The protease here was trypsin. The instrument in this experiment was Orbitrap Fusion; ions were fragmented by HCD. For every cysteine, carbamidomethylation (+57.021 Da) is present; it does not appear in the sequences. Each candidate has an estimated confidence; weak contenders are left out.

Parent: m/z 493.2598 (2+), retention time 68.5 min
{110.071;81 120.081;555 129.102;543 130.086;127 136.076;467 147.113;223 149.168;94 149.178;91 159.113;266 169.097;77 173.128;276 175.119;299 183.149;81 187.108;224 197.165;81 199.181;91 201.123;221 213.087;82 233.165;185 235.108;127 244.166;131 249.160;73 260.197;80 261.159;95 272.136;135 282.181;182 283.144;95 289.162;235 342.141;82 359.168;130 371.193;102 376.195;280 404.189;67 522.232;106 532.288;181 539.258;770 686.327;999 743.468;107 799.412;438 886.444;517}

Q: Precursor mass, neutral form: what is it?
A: 984.505 Da, calculated as (m/z − 1.00728) × 2.

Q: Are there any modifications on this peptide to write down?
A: The answer is no.

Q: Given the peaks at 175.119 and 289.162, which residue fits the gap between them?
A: Gap of 114.043 observed, consistent with residue mass 114.043 for asparagine (N).

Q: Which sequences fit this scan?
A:
#1 VSLFYSNR 99%

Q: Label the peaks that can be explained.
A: y5 = 686.327, y4 = 539.258, imm F = 120.081, y7 = 886.444, imm Y = 136.076, y6 = 799.412, y1 = 175.119, y3 = 376.195, internal SL-CO = 173.128, a2 = 159.113, y2 = 289.162, b2 = 187.108, internal SL = 201.123, internal LF-CO = 233.165, b3-H2O = 282.181, y2-NH3 = 272.136, y3-NH3 = 359.168, y4-NH3 = 522.232, internal LF = 261.159, b2-H2O = 169.097

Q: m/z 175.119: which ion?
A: What appears at m/z 175.119 is y1, namely the last residue (R), charge 1+.

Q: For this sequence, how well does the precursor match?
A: m/z calculated: 493.2587. Resulting error: +2.2 ppm.

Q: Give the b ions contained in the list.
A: b2.

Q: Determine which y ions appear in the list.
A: y1, y2, y3, y4, y5, y6 and y7.